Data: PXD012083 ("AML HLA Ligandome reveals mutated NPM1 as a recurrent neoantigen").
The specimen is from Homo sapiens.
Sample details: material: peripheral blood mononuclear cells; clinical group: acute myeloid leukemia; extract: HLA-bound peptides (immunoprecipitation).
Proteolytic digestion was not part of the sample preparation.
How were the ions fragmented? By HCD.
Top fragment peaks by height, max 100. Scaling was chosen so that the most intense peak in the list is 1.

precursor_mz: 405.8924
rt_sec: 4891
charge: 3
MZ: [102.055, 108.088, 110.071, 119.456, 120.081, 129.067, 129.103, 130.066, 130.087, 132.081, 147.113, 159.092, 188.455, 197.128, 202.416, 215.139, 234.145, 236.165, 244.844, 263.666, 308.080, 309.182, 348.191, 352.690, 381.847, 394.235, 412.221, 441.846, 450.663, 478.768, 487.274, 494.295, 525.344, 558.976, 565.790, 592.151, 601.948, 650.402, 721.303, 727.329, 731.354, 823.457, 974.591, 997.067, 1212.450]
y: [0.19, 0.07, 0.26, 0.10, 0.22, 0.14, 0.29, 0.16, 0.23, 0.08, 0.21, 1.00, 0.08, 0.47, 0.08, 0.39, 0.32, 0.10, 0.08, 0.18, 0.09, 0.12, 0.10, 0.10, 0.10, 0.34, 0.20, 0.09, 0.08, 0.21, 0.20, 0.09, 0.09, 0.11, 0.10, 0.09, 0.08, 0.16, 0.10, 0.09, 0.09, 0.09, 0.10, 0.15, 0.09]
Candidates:
1. EIWHRFLSK | 99%
PTMs: none; Calculated mass: 1214.6560 Da; Precursor mass error: -0.5 ppm; Backbone bonds with an ion: 6 of 8; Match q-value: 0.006; Protein: GTPase IMAP family member 7 (GIMAP7, Q8NHV1); Position in protein: 286-294; Species: Homo sapiens; Neutral mass: 1214.655 Da
Ions assigned: 102.055 (a1) | 110.071 (imm. H) | 120.081 (imm. F) | 129.103 (y1-H2O) | 130.087 (y1-NH3) | 147.113 (y1) | 159.092 (imm. W) | 215.139 (a2) | 234.145 (y2) | 348.191 (internal FLS) | 352.690 (b5-H2O^2) | 394.235 (y6^2) | 487.274 (y7^2) | 494.295 (y4) | 650.402 (y5)